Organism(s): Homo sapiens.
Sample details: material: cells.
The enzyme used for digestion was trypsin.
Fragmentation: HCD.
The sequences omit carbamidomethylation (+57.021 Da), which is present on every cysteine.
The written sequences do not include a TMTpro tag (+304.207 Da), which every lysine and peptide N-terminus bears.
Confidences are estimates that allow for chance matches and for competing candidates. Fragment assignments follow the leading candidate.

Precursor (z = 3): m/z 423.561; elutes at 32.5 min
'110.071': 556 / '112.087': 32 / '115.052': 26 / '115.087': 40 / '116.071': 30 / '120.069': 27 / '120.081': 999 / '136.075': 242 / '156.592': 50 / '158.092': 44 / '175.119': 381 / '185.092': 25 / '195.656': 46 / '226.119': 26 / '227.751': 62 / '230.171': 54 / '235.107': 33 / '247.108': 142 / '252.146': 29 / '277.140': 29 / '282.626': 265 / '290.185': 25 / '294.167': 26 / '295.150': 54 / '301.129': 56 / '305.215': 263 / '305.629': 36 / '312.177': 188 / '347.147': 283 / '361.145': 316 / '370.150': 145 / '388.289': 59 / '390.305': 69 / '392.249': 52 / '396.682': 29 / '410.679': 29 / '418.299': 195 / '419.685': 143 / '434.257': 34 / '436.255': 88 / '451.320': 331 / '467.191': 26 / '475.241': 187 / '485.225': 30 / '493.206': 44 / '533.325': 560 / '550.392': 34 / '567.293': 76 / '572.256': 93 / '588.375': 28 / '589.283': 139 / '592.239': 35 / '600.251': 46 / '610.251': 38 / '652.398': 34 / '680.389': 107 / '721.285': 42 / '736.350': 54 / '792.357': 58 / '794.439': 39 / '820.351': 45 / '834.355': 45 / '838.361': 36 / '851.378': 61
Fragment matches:
| m/z | ion |
|---|---|
| 120.081 | immonium F |
| 533.325 | b2+ |
| 110.071 | immonium H |
| 175.119 | y1+ |
| 305.215 | whole tag |
| 136.075 | immonium Y |
| 418.299 | b1+ |
| 312.177 | y2+ |
| 475.241 | y3+ |
| 589.283 | y4+ |
| 680.389 | b3+ |
| 572.256 | y4-NH3+ |
| 390.305 | a1+ |
| 851.378 | y6+ |
| 301.129 | YH internal |
| 736.350 | y5+ |
| 156.592 | y2++ |
| 834.355 | y6-NH3+ |
| 158.092 | y1-NH3+ |
| 794.439 | b4+ |
| 652.398 | a3+ |
| 112.087 | immonium R-NH3 |
| 294.167 | y2-H2O+ |
ID: LDFNYHR (99%)
Modifications: only the fixed ones
Intensity explained: 60%
Bond coverage: 6 of 6
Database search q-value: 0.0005
Source protein: Carboxypeptidase M (CPM, P14384)
Residues: 18-24
Organism: Homo sapiens
Order taken from the database: none